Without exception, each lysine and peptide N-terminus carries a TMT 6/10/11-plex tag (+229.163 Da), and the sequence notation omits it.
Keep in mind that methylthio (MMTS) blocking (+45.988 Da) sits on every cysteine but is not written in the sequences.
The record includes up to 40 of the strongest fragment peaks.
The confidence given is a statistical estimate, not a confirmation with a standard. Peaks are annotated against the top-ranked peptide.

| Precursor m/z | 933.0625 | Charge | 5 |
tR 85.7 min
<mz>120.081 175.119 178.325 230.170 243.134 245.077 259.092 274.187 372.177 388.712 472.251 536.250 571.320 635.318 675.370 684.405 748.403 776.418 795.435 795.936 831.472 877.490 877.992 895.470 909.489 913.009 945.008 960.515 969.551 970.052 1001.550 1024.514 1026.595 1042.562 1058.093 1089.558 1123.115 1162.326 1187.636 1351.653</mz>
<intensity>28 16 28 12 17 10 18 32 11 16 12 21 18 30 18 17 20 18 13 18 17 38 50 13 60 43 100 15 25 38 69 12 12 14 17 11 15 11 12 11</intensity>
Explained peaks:
175.12,y1
274.19,y2
675.37,b4
776.42,b5
795.44,b10++
909.49,b12++
945.01,b13++
1001.55,b14++
1058.09,b15++
243.13,int(EL)
245.08,int(DE)
259.09,int(EE)
372.18,int(EEL)
120.08,F immonium
230.17,tag ion
795.94,b10++ isotope
Potential peptides:
- M[Oxidation]LGQTPTKEELDAIIEEVDEDGSGTIDFEEFLVMMVR [90%]
Modifications: oxidation on M1; Calculated monoisotopic mass: 4660.2892 Da; Error: -2.8 ppm; Explained intensity: 48%; Bonds covered: 9 of 36; Protein match: Troponin C, skeletal muscle (Tnnc2, P20801); Location: 46-82; Neutral mass: 4660.276 Da

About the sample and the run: The origin of the sample is Mus musculus. Experimental condition: strain: C57BL/6J; material: quadriceps muscle; extract: TiO2 phosphopeptide enrichment (acetyl-lysine flow-through); sex: male; mixed groups: young, aged, aged + Corylin, pooled reference. Protein cleavage by trypsin. Acquired on Orbitrap Fusion Lumos.